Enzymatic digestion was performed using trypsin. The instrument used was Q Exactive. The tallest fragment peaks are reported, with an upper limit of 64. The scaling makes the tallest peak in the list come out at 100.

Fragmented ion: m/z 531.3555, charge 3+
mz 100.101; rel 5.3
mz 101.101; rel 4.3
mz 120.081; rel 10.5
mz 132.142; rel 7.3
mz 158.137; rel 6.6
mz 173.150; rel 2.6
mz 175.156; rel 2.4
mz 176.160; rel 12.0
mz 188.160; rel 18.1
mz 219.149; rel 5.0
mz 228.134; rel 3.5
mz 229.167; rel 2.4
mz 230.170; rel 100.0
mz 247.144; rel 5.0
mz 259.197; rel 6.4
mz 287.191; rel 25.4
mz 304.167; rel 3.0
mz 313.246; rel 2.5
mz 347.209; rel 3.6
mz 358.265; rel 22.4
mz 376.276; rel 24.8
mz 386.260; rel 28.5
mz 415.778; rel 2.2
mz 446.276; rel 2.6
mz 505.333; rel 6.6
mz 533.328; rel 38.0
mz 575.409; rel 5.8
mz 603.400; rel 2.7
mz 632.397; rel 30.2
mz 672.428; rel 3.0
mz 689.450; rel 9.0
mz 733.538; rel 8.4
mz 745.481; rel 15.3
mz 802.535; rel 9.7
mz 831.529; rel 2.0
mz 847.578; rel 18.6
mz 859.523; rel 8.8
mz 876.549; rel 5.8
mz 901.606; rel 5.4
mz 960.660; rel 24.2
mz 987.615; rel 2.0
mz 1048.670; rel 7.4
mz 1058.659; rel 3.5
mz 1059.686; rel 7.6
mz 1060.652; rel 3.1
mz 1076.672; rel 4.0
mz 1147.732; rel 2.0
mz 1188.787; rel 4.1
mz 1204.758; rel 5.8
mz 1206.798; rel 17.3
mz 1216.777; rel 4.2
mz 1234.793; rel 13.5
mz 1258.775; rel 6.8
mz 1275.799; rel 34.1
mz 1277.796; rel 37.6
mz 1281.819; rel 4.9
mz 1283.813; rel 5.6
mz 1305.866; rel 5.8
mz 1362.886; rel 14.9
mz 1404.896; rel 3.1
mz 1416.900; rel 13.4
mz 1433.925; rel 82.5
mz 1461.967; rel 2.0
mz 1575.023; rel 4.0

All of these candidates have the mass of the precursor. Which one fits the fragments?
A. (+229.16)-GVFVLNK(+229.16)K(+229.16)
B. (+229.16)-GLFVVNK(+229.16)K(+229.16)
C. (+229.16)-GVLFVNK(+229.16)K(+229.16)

Candidate A. The b and y ions that match come to 13 for A, 8 for B and 10 for C.

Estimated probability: 99%
Interpreted peaks: 120.08 is imm. F, 230.17 is tag ion, 259.20 is a1, 287.19 is b1, 358.27 is a2, 376.28 is y1, 386.26 is b2, 415.78 is y3-NH3^2, 505.33 is a3, 533.33 is b3, 632.40 is b4, 733.54 is y2, 745.48 is b5, 831.53 is a6, 847.58 is y3, 859.52 is b6, 960.66 is y4, 1188.79 is a7, 1206.80 is y6, 1216.78 is b7, 1305.87 is y7